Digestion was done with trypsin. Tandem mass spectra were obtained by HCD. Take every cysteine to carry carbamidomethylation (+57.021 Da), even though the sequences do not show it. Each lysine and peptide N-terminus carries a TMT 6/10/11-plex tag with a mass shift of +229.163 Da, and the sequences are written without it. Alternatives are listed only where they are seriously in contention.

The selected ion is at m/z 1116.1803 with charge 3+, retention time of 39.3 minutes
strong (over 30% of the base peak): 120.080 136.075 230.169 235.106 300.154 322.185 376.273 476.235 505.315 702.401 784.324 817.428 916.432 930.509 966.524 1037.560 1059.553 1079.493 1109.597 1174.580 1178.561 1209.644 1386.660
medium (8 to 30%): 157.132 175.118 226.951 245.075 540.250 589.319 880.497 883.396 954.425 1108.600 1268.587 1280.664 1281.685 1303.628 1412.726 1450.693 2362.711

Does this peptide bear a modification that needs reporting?
Yes, the peptide has oxidation on M16.

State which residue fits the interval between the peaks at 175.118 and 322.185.
The gap equals 147.067 and corresponds to phenylalanine (F), which has a residue mass of 147.068.

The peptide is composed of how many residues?
It has 27 residues.

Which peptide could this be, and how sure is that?
MDLIDLEDETIDAEVM(ox)NSLAVTMDDFR (99%)

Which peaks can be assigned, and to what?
{"imm F": 120.080, "y1": 175.118, "cleaved tag": 230.169, "internal-ED": 245.075, "internal-IDA": 300.154, "y2": 322.185, "b2": 476.235, "b3": 589.319, "b4": 702.401, "y6": 784.324, "b5": 817.428, "y7": 883.396, "b6": 930.509, "y8": 954.425, "b7": 1059.553, "b8": 1174.580, "y11": 1268.587, "b9": 1303.628, "b10-H2O": 1386.660, "y13-CH4SO": 1450.693}

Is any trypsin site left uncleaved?
There are none.

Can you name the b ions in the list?
b2, b3, b4, b5, b6, b7, b8 and b9.

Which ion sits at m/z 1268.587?
What appears at m/z 1268.587 is y11, namely the last 11 residues (NSLAVTMDDFR), charge 1+.

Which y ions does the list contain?
y1, y2, y6, y7, y8 and y11.